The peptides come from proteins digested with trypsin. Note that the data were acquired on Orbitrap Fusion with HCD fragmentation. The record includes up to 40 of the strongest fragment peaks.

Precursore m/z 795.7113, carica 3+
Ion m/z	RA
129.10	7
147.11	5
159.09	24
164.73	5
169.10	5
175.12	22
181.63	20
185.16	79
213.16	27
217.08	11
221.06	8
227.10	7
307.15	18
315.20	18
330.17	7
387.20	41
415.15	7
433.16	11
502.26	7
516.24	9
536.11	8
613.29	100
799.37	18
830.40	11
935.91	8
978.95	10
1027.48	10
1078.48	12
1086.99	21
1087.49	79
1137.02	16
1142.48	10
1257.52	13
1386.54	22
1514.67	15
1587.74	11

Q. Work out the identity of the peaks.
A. immonium W = 159.09; y1 = 175.12; a2 = 185.16; b2 = 213.16; internal SE = 217.08; internal PE = 227.10; y5^2 = 307.15; internal SEI = 330.17; y3 = 387.20; internal SESE = 433.16; y4 = 516.24; y5 = 613.29; y6 = 799.37; y16^2 = 978.95; y8 = 1027.48; y18-NH3^2 = 1078.48; y18^2 = 1086.99; y9 = 1142.48; y10 = 1257.52; y11 = 1386.54; y12 = 1514.67

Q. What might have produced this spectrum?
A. IVSESEILKEDDNNWPEPDR, probability 0.99